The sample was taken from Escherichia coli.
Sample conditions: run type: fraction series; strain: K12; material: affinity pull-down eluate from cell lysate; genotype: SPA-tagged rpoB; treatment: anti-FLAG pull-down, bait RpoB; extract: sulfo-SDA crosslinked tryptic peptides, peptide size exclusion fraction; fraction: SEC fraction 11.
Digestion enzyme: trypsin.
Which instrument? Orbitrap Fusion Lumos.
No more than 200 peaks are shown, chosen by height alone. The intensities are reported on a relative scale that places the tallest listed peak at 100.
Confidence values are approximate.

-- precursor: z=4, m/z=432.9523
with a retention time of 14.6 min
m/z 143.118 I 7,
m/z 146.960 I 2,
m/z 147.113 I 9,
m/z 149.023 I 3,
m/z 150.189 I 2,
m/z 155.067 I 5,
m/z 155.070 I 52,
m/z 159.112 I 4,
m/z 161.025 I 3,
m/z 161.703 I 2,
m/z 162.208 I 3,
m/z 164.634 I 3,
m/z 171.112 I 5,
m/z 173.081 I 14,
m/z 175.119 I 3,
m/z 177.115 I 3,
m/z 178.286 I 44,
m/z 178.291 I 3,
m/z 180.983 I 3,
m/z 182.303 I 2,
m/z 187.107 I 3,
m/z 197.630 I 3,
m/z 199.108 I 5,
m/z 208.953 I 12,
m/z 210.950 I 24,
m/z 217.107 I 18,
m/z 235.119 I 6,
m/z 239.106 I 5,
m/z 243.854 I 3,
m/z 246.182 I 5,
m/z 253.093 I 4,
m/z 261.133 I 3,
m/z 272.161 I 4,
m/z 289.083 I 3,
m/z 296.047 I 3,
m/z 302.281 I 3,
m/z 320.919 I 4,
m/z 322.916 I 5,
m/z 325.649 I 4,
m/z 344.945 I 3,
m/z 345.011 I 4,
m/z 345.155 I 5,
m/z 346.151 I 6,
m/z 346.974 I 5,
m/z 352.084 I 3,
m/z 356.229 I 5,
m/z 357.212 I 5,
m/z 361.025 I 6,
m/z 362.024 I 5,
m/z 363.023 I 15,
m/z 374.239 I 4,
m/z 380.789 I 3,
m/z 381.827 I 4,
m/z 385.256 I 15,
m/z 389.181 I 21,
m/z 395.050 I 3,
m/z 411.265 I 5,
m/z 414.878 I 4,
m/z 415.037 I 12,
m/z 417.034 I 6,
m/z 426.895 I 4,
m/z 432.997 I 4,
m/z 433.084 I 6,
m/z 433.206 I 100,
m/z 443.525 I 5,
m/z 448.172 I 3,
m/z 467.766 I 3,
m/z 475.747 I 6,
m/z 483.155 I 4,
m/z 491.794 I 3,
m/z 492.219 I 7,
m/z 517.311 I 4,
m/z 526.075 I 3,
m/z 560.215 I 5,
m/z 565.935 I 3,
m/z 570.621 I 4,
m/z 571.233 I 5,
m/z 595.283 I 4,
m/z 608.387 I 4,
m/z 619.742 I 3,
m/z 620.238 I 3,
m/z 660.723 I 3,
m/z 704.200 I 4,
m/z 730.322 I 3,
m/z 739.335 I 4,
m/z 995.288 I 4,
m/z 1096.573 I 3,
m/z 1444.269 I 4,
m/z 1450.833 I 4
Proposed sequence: HPEQC[+57.0215]QHDHSVQVK
Probability correct: 90%
Modified residues: carbamidomethylation on C5
Theoretical neutral mass: 1727.7798 Da
Precursor mass error: +0.2 ppm
Matched intensity: 11%
Bonds covered: 5 of 13
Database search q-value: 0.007
Taxon: Escherichia coli
Measured neutral mass: 1727.780 Da
Order not shown by the fragments: H1-P2, E3-Q4, C5-V11
Peak assignments:
y1	147.113
b2-H2O	217.107
b2	235.119
y2	246.182
y5-NH3++	272.161
b3-H2O	346.151
y3-H2O	356.229
y3-NH3	357.212
y3	374.239
b4	492.219
b10-H2O++	619.742